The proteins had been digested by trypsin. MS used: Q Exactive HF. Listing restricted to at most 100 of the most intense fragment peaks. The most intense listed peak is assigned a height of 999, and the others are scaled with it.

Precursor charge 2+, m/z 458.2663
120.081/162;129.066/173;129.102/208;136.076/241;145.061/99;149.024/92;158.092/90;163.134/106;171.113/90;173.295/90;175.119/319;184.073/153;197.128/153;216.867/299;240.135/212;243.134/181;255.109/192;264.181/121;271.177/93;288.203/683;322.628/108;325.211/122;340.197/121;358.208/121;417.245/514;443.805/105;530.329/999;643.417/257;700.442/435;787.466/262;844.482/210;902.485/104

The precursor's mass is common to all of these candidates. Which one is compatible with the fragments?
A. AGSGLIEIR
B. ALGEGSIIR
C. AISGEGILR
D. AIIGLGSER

It's A: AGSGLIEIR.

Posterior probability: 99%
Annotation:
- b2, 129.066
- int. GS, 145.061
- y1-NH3, 158.092
- int. GL, 171.113
- y1, 175.119
- int. IE, 243.134
- b4-H2O, 255.109
- y2-NH3, 271.177
- y2, 288.203
- y3, 417.245
- y4, 530.329
- y5, 643.417
- y7, 787.466
- y8, 844.482